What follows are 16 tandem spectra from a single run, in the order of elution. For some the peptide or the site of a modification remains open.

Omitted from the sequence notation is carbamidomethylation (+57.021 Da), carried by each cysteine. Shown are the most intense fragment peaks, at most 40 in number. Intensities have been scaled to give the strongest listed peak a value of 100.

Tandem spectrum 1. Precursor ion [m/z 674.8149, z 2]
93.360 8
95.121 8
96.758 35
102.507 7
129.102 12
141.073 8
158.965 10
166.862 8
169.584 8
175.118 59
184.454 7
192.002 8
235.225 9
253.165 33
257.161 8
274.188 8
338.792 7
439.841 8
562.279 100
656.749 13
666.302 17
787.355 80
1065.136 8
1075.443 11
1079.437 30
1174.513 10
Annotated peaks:
- y1, 175.118
- y2, 274.188
- y4, 562.279
- y8, 1079.437
- b6, 787.355
- b8, 1075.443
- b9, 1174.513
- y2-17, 257.161
- b2-17, 253.165
- precursor-17^2, 666.302
Interpretation: IRNQCDCQVR [good, 90%]
Mods: only the fixed ones | Calculated mass: 1347.6136 Da | Error: +1.2 ppm | Bond coverage: 4 of 9 | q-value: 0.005 | Neutral mass: 1347.615 Da

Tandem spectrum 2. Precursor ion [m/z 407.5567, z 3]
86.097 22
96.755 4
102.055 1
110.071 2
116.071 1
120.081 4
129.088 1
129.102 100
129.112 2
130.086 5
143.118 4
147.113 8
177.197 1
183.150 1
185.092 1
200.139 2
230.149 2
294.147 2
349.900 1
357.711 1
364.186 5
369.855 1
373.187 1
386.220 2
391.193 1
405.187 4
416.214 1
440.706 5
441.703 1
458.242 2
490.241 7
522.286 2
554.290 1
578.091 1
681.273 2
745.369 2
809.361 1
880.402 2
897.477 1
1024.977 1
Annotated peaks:
- y1, 147.113
- y2, 294.147
- y5, 681.273
- y6, 809.361
- y6^2, 405.187
- y7, 880.402
- y7^2, 440.706
- y8^2, 490.241
- y9^2, 554.290
- y1-18, 129.102
- y1-17, 130.086
- y2-64, 230.149
- y6-64, 745.369
- y6-64^2, 373.187
- y8-64^2, 458.242
- y9-64^2, 522.286
- precursor-64^3, 386.220
- imm. L/I, 86.097
- imm. E, 102.055
Interpretation: LKVAKEEEM(+15.99)K [firm, 99%]
Mods: oxidation on M9 | Calculated mass: 1219.6482 Da | Error: +0.0 ppm | Bond coverage: 7 of 9 | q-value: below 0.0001 | Neutral mass: 1219.648 Da

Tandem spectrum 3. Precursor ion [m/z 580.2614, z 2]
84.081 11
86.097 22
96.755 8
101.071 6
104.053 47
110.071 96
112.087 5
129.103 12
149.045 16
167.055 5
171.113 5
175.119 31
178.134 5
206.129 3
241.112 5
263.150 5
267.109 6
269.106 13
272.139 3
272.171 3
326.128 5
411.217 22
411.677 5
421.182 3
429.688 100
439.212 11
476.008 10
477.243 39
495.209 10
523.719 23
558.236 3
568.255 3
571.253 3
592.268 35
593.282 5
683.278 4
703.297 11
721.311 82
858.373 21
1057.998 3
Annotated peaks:
- y1, 175.119
- y4, 477.243
- y5, 592.268
- y6, 721.311
- y7, 858.373
- y7^2, 429.688
- y8^2, 495.209
- y9^2, 523.719
- b2, 171.113
- b4, 439.212
- b5, 568.255
- b6, 683.278
- y6-18, 703.297
- a4, 411.217
- precursor-18^2, 571.253
- int MH-28, 241.112
- int HE, 267.109
- int MH, 269.106
- int GMH, 326.128
- imm. L/I, 86.097
- imm. M, 104.053
- imm. H, 110.071
- imm. R-17, 112.087
Interpretation: LGMHEDSTNR [firm, 99%]
Mods: none | Calculated mass: 1158.5088 Da | Error: -0.5 ppm | Bond coverage: 7 of 9 | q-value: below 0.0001 | Neutral mass: 1158.508 Da

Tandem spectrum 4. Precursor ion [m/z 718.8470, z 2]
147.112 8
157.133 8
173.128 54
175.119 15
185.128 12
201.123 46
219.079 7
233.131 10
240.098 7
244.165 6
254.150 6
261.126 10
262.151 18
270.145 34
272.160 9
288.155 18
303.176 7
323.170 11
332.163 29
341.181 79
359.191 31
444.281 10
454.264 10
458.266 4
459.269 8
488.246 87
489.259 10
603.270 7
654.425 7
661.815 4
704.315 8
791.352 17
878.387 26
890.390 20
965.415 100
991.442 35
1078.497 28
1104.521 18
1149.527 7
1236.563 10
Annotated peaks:
- y1, 175.119
- y2, 262.151
- y4, 488.246
- y5, 603.270
- y6, 704.315
- y7, 791.352
- y8, 878.387
- y9, 965.415
- y10, 1078.497
- y11, 1149.527
- y12, 1236.563
- b2, 201.123
- b3, 288.155
- b4, 359.191
- b3-18, 270.145
- b4-18, 341.181
- b5-18, 454.264
- a2, 173.128
- int AI-28, 157.133
- int AI, 185.128
- int LSA-18, 254.150
- int LSA, 272.160
Interpretation: SLSAISSSTDPESR [firm, 99%]
Mods: none | Calculated mass: 1435.6791 Da | Error: +0.3 ppm | Bond coverage: 11 of 13 | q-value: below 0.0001 | Neutral mass: 1435.679 Da

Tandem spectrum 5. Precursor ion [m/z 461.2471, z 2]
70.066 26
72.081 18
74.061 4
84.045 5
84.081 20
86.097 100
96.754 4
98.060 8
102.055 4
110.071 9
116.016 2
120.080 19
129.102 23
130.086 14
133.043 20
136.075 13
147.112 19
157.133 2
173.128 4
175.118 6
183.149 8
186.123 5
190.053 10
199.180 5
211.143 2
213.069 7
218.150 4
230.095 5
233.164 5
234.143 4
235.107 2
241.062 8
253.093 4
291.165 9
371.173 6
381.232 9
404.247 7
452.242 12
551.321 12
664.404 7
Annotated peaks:
- y1, 147.112
- y2, 234.143
- y3, 291.165
- y4, 404.247
- y5, 551.321
- y6, 664.404
- y7^2, 381.232
- b3, 371.173
- y1-18, 129.102
- y1-17, 130.086
- a1, 133.043
- a2, 230.095
- precursor-18^2, 452.242
- int PI-28, 183.149
- int PI, 211.143
- imm. P, 70.066
- imm. K-17, 84.081
- imm. L/I, 86.097
- imm. F, 120.080
Interpretation: CPIFLGSK [firm, 99%]
Mods: only the fixed ones | Calculated mass: 920.4790 Da | Error: +0.7 ppm | Bond coverage: 7 of 7 | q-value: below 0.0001 | Neutral mass: 920.480 Da

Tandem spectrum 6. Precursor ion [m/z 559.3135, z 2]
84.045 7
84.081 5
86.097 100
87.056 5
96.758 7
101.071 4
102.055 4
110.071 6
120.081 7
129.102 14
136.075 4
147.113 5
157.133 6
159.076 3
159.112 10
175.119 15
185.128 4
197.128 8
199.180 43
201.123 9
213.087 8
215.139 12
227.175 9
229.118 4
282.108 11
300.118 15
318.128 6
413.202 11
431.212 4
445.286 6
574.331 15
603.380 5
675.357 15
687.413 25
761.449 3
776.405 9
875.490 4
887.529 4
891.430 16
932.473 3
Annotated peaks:
- y1, 175.119
- y4, 445.286
- y5, 574.331
- y6, 687.413
- y8, 887.529
- b3, 318.128
- b4, 431.212
- b2-18, 213.087
- b3-18, 300.118
- b4-18, 413.202
- a1, 102.055
- int LI-28, 199.180
- int SL, 201.123
- int LI, 227.175
- imm. E-18, 84.045
- imm. K-17, 84.081
- imm. L/I, 86.097
Interpretation: (+42.01)-STSLIEAAKR [firm, 99%]
Mods: acetylation on the N-terminus | Calculated mass: 1116.6139 Da | Error: -1.3 ppm | Bond coverage: 6 of 9 | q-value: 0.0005 | Neutral mass: 1116.612 Da

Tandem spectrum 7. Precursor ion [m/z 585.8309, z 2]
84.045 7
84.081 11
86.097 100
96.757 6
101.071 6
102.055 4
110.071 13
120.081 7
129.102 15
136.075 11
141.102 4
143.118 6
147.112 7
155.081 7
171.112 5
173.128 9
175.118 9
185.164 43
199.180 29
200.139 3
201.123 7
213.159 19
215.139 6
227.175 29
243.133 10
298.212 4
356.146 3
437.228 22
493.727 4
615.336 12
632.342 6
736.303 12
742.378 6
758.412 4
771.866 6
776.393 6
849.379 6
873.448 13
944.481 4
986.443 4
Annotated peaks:
- y1, 147.112
- y6, 632.342
- y8, 776.393
- y9, 873.448
- y9^2, 437.228
- y10, 944.481
- b2, 227.175
- b3, 298.212
- y1-18, 129.102
- a2, 199.180
- int PG, 155.081
- int IS-28, 173.128
- int IS, 201.123
- imm. K-17, 84.081
- imm. L/I, 86.097
Interpretation: ILAPGSPMISGK [good, 90%]
Mods: none | Calculated mass: 1169.6478 Da | Error: -0.5 ppm | Bond coverage: 5 of 11 | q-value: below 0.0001 | Neutral mass: 1169.647 Da

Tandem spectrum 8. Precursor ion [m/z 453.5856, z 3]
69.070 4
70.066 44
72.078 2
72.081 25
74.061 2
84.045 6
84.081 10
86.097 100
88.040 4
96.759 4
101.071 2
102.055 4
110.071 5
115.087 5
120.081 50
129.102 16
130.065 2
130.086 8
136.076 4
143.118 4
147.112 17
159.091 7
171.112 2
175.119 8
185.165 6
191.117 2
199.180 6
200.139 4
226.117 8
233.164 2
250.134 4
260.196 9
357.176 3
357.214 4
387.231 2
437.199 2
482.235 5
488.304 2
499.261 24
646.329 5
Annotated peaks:
- y1, 147.112
- y1^2, 74.061
- y2, 260.196
- y4, 488.304
- y6^2, 357.214
- b4, 499.261
- b4^2, 250.134
- b5, 646.329
- y1-18, 129.102
- y1-17, 130.086
- b4-17, 482.235
- a1, 101.071
- int PQ, 226.117
- int QLD, 357.176
- imm. P, 70.066
- imm. V, 72.081
- imm. Q-17, 84.045
- imm. K-17, 84.081
- imm. L/I, 86.097
- imm. D, 88.040
- imm. F, 120.081
Interpretation: QRVDFPQLDIK [firm, 99%]
Mods: none | Calculated mass: 1357.7354 Da | Error: -0.3 ppm | Bond coverage: 5 of 10 | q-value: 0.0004 | Neutral mass: 1357.735 Da

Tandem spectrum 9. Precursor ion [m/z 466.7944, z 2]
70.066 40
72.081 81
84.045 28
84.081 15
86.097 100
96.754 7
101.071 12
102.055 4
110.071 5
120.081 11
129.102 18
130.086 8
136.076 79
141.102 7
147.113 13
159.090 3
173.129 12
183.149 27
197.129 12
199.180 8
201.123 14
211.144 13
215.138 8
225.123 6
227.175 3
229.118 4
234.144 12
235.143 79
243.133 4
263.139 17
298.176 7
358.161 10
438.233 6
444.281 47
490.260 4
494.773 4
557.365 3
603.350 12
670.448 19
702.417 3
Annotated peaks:
- y1, 147.113
- y2, 234.144
- y4, 444.281
- y5, 557.365
- y6, 670.448
- b2, 263.139
- y1-18, 129.102
- y1-17, 130.086
- a2, 235.143
- int LS-28, 173.129
- int LP-28, 183.149
- int LL-28, 199.180
- int LS, 201.123
- int LP, 211.144
- int LL, 227.175
- int PLS, 298.176
- imm. P, 70.066
- imm. V, 72.081
- imm. K-17, 84.081
- imm. L/I, 86.097
- imm. Y, 136.076
Interpretation: YVLLPLSK [firm, 99%]
Mods: none | Calculated mass: 931.5743 Da | Error: -0.0 ppm | Bond coverage: 5 of 7 | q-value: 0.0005 | Neutral mass: 931.574 Da

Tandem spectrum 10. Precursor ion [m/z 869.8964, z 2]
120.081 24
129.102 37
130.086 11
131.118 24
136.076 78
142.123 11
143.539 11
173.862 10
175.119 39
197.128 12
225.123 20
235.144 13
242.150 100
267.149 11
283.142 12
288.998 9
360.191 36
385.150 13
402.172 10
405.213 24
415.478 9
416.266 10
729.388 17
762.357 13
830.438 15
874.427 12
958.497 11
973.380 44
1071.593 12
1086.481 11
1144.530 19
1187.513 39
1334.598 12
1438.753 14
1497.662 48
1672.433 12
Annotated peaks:
- y7, 973.380
- y9, 1187.513
- y10, 1334.598
- y11, 1497.662
- b2, 242.150
- b3, 405.213
- b8, 1086.481
- y1-18, 129.102
- y1-17, 130.086
- b2-17, 225.123
- imm. F, 120.081
- imm. Y, 136.076
Interpretation: LQYFTLCCQNYTK [good, 90%]
Mods: only the fixed ones | Calculated mass: 1737.7855 Da | Error: -4.1 ppm | Bond coverage: 5 of 12 | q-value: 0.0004 | Neutral mass: 1737.778 Da

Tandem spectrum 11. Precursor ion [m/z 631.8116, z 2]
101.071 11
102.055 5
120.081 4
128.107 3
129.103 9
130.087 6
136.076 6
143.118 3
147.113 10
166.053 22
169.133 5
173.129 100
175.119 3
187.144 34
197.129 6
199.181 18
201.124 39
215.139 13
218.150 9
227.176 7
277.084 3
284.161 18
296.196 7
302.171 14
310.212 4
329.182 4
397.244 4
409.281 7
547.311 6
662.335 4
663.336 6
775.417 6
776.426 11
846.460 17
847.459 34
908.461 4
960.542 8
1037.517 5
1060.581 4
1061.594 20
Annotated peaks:
- y1, 166.053
- b3, 310.212
- b4, 409.281
- y2-18, 277.084
- imm. Q, 101.071
- imm. E, 102.055
Interpretation: LPVVITQCGEM(+15.99) [good, 90%]
Mods: oxidation on M11 | Calculated mass: 1261.6046 Da | Error: +3.2 ppm | Bond coverage: 3 of 10 | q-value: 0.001 | Neutral mass: 1261.609 Da
Likely co-fragmented peptide: TVTIALDSLEAK/2 at m/z 630.86, with y1 147.113, b2 201.124, y2 218.150, b3 302.171, y5 547.311, y6 662.335, y7 775.417, y8 846.460

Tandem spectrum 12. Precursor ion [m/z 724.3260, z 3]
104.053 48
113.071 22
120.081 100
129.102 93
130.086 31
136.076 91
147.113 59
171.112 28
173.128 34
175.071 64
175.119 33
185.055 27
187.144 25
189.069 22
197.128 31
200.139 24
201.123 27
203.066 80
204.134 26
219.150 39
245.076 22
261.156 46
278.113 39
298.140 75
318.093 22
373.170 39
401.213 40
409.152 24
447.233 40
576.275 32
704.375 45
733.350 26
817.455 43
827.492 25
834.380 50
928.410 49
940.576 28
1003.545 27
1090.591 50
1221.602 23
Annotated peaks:
- y1, 147.113
- y2, 261.156
- y3, 447.233
- y4, 576.275
- y5, 704.375
- y6, 817.455
- y8, 1003.545
- y9, 1090.591
- y12^2, 733.350
- y14^2, 834.380
- y16^2, 928.410
- b2, 203.066
- b4, 373.170
- y1-18, 129.102
- y1-17, 130.086
- b2-18, 185.055
- b3-18, 298.140
- a2, 175.071
- int LG, 171.112
- int SL-28, 173.128
- int GM, 189.069
- int SL, 201.123
- int DE, 245.076
- int SDD, 318.093
- imm. M, 104.053
Interpretation: DSLGMSDDEMSSVLKEWNK [firm, 99%]
Mods: none | Calculated mass: 2169.9558 Da | Error: +0.2 ppm | Bond coverage: 13 of 18 | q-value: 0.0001 | Neutral mass: 2169.956 Da

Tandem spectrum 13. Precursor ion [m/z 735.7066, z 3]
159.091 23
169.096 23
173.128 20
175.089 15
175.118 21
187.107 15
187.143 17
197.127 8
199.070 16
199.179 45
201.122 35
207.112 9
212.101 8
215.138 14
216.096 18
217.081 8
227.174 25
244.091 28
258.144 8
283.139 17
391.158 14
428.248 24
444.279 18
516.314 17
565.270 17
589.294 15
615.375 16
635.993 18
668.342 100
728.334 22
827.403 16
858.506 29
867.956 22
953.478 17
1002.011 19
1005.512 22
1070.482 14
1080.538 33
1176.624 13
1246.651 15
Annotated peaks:
- y4, 444.279
- y10, 1176.624
- y17^2, 953.478
- y17^3, 635.993
- y18^2, 1002.011
- y18^3, 668.342
- a2, 175.089
Interpretation: MAPPNAANYVQDVFKDTPVK [tentative, 60%]; other [tentative, 40%]
Neutral mass: 2204.098 Da

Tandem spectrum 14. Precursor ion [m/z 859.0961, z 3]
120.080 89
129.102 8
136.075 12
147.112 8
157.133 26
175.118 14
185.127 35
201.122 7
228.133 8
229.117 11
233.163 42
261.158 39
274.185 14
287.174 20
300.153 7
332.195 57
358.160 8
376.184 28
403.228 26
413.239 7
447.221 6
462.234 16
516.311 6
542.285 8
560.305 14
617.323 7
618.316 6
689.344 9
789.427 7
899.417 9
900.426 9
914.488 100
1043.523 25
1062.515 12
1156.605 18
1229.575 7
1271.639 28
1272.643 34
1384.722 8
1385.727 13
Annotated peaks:
- y1, 147.112
- y4, 403.228
- y5, 516.311
- y7, 789.427
- y10, 1062.515
- b9, 1043.523
- b11, 1271.639
- y1-18, 129.102
- y2-17, 201.122
- imm. Y, 136.075
- b11 13C, 1272.643
Interpretation: YINEHLSVSVEELGSECLINAAK [good, 90%]
Mods: only the fixed ones | Calculated mass: 2574.2636 Da | Error: +1.1 ppm | Bond coverage: 7 of 22 | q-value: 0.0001 | Neutral mass: 2574.266 Da
Likely co-fragmented peptide: ALFIDLEPTVVDEVR/2 at m/z 858.47, with y1 175.118, b2 185.127, y2 274.185, b3 332.195, b5 560.305, y5 617.323, y8 914.488, y12 1384.722

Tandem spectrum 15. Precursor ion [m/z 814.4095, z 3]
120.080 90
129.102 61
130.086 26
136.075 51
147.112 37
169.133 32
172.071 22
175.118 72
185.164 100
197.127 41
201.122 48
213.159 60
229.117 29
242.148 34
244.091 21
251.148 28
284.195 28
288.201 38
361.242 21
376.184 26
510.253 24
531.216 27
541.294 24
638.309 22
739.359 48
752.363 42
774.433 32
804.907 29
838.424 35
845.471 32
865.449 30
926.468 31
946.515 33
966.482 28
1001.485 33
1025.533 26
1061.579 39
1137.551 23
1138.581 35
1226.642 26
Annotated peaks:
- y1, 147.112
- y4, 510.253
- y5, 638.309
- y6, 739.359
- y7, 838.424
- y8, 1001.485
- b2, 242.148
- b5, 541.294
- y1-18, 129.102
- y1-17, 130.086
- imm. F, 120.080
- imm. Y, 136.075
Interpretation: QLLADDIDSLDLQYVTQSFEK [good, 90%]
Mods: none | Calculated mass: 2440.2010 Da | Error: +2.3 ppm | Bond coverage: 8 of 20 | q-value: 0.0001 | Neutral mass: 2440.207 Da
Likely co-fragmented peptide: VLAIDDHIGVGFSGLTADAQVLTK/3 at m/z 814.11, with b2 213.159, b3 284.195, y3 361.242, y7 774.433, y8 845.471, y9 946.515

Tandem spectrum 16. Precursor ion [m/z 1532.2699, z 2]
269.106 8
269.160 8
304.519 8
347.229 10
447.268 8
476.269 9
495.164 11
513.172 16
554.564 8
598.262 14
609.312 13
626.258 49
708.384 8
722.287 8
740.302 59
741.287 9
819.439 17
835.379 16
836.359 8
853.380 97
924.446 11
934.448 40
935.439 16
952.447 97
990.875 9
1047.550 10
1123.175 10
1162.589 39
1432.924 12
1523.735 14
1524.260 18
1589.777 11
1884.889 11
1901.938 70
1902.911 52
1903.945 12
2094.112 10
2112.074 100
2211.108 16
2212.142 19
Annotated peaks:
- y3, 347.229
- y4, 476.269
- y7, 819.439
- y9, 1047.550
- y17, 1901.938
- y19, 2112.074
- y20, 2211.108
- b4, 513.172
- b5, 626.258
- b6, 740.302
- b7, 853.380
- b8, 952.447
- b10, 1162.589
- b14, 1589.777
- y17-17, 1884.889
- b4-18, 495.164
- b6-18, 722.287
- b7-18, 835.379
- b7-17, 836.359
- b8-18, 934.448
- b8-17, 935.439
- a5, 598.262
- precursor-17^2, 1523.735
- int MH, 269.106
Interpretation: EDMHLNIVPIPTDNEGIQIDTLEESLK [good, 90%]
Mods: none | Calculated mass: 3062.5118 Da | Error: +4.4 ppm | Bond coverage: 11 of 26 | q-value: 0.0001 | Neutral mass: 3062.525 Da

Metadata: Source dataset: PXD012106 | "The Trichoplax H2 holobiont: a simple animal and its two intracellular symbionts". The sample analysed here came from Trichoplax sp. H2. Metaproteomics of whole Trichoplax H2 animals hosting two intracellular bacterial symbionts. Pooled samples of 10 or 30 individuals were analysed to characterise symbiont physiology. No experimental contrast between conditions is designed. Sample details: material: whole animals. The digesting enzyme was trypsin. Acquired on Q Exactive with HCD.